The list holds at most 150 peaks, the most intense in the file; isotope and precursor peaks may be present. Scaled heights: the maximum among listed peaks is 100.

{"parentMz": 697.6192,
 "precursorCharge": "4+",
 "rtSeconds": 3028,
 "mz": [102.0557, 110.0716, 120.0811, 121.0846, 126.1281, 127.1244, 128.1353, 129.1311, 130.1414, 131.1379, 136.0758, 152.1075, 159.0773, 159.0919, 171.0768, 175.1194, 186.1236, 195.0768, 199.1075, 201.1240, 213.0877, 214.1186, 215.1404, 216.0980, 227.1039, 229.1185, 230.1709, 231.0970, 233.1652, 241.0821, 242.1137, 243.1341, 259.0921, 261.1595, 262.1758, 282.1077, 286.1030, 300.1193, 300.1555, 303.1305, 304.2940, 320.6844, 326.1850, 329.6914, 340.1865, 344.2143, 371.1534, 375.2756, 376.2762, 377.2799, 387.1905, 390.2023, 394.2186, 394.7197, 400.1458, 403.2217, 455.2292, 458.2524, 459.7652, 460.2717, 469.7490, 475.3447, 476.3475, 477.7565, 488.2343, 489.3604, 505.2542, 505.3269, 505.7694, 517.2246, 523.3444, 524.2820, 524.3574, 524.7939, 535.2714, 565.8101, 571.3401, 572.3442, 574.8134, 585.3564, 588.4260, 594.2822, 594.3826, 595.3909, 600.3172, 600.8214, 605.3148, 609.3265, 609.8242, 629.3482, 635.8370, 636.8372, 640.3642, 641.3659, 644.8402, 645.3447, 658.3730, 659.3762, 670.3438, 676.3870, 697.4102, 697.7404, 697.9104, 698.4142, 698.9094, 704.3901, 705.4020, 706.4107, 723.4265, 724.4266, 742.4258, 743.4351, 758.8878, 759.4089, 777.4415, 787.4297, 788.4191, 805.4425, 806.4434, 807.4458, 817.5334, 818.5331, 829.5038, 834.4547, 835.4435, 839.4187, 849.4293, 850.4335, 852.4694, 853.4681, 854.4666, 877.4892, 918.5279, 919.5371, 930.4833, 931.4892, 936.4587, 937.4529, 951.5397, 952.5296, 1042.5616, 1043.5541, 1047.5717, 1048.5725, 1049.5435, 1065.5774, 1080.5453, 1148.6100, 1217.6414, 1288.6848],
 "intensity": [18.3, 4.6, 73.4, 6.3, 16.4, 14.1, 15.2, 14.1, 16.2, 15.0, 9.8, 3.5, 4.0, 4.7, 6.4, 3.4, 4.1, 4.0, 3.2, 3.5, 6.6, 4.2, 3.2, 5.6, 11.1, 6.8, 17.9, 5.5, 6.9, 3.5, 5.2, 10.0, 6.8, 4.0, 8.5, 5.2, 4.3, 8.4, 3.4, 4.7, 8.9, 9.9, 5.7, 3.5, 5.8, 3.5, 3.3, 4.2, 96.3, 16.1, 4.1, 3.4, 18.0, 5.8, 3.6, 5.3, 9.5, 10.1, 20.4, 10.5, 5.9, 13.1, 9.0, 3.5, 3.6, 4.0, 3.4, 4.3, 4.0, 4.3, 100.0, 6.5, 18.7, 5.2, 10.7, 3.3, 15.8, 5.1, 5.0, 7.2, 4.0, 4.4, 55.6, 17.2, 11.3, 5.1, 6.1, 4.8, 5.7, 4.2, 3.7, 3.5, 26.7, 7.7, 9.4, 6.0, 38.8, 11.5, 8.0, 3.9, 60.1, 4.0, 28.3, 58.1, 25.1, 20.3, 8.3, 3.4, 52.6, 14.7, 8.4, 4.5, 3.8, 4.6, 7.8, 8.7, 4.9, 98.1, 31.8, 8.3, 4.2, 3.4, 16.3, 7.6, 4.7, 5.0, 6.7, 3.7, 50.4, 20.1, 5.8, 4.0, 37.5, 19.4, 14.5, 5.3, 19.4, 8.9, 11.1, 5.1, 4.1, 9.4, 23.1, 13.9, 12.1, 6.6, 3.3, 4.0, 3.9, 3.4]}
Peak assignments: 102.0557 (imm(E)) | 120.0811 (imm(F)) | 121.0846 (imm(F) iso1) | 126.1281 (reporter) | 127.1244 (reporter) | 128.1353 (reporter) | 129.1311 (reporter) | 130.1414 (reporter) | 131.1379 (reporter) | 159.0773 (int. SA) | 186.1236 (int. NV-CO) | 201.1240 (int. LS) | 213.0877 (int. ET-H2O) | 214.1186 (int. NV) | 215.1404 (int. IE-CO) | 216.0980 (int. TN) | 229.1185 (int. LD) | 230.1709 (whole tag) | 231.0970 (int. ET) | 233.1652 (int. FI-CO) | 241.0821 (int. EE-H2O) | 243.1341 (int. IE) | 259.0921 (int. EE) | 261.1595 (int. FI) | 262.1758 (y2++) | 300.1555 (int. ALD) | 303.1305 (int. STN) | 344.2143 (b1) | 376.2762 (y1) | 377.2799 (y1 iso1) | 387.1905 (int. SALD) | 390.2023 (int. FIE) | 458.2524 (b2) | 523.3444 (y2) | 524.2820 (y7-H2O++) | 571.3401 (b3) | 572.3442 (b3 iso1) | 574.8134 (y8-H2O++) | 594.3826 (y3) | 595.3909 (y3 iso1) | 640.3642 (b4-H2O) | 641.3659 (b4-H2O iso1) | 658.3730 (b4) | 659.3762 (b4 iso1) | 723.4265 (y4) | 724.4266 (y4 iso1) | 777.4415 (a5) | 787.4297 (b5-H2O) | 788.4191 (b5-NH3) | 805.4425 (b5) | 806.4434 (b5 iso1) | 807.4458 (b5 iso2) | 834.4547 (y5-H2O) | 835.4435 (y5-NH3) | 852.4694 (y5) | 853.4681 (y5 iso1) | 854.4666 (y5 iso2) | 918.5279 (b6) | 919.5371 (b6 iso1) | 951.5397 (y6) | 1047.5717 (b7) | 1048.5725 (b7 iso1) | 1065.5774 (y7) | 1148.6100 (b8) | 1217.6414 (b9-H2O) | 1288.6848 (b10-H2O)
Sequences that fit: {"[+229.1629]-NNLSFIETSALDSTNVEEAFK[+229.1629]": "confident, 99%"}
Mods: a TMT 6/10/11-plex tag on the N-terminus and a TMT 6/10/11-plex tag on K21
Precursor mass error: +3.5 ppm
Matched intensity: 62%
Bonds covered: 15 of 20
Source protein: Ras-related protein Rab-11B (Rab11b, O35509)
Position in protein: 146-166
Protein's organism: Rattus norvegicus
Observed mass: 2786.448 Da
Probable co-eluting peptide: [+229.1629]-SSGPALTESLVQTLVK[+229.1629]/3 at m/z 696.75, with 475.3447 (y2) | 588.4260 (y3) | 629.3482 (b5) | 742.4258 (b6) | 817.5334 (y5)

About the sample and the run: The sample analysed here came from Rattus norvegicus. Experimental condition: material: adenohypophysis; multiplexed conditions: negative control and GnRH (gonadorelin) treated. Digestion was done with trypsin. The peptide ions were fragmented by HCD; the mass spectrometer was Q Exactive HF.